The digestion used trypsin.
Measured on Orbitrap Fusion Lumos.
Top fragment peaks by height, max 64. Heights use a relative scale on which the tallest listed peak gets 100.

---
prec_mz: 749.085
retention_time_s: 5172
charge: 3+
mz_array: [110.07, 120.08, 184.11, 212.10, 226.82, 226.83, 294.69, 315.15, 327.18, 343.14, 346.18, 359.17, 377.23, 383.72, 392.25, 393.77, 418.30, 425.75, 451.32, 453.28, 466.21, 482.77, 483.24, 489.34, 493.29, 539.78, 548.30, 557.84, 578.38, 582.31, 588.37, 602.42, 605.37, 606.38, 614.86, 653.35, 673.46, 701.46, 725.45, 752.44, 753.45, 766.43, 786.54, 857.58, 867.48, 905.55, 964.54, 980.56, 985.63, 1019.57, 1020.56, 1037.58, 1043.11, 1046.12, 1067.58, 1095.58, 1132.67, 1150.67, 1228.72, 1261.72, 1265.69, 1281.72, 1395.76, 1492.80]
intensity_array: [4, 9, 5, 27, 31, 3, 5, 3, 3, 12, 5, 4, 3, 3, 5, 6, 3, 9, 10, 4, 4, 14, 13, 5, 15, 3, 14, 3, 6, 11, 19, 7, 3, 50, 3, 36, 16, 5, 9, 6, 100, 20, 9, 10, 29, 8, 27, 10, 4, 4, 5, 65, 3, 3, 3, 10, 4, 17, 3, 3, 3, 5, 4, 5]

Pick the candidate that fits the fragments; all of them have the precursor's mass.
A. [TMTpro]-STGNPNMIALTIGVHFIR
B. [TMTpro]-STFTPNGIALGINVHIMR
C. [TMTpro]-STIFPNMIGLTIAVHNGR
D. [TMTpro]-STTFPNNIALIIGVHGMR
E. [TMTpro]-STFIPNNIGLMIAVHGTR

Candidate C. b and y ion matches: 2 for A, 2 for B, 21 for C, 2 for D and 8 for E.

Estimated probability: 99%
Marked peaks: y3 346.18, y4 483.24, y5 582.31, y6 653.35, y6(2+) 327.18, y7 766.43, y7(2+) 383.72, y8 867.48, y9 980.56, y10 1037.58, y11 1150.67, y12 1281.72, y13 1395.76, y14 1492.80, b1 392.25, b2 493.29, b3 606.38, b4 753.45, b6 964.54, b7 1095.58, b9 1265.69, y4-17 466.21, y10-18 1019.57, y10-17 1020.56, a3 578.38, a4 725.45, a7 1067.58, int. PN-28 184.11, int. PN 212.10, int. PNM 343.14, int. FPN 359.17, H immonium 110.07, F immonium 120.08
Further peaks fit a co-eluting peptide: [TMTpro]-LAIALAQEGGIGFIHK[TMTpro] (3+), giving y1 451.32, b2 489.34, y2 588.37, b3 602.42, b4 673.46, y3 701.46, b5 786.54, b6 857.58, y5 905.55, b7 985.63, y8 1132.67, b10 1228.72, y9 1261.72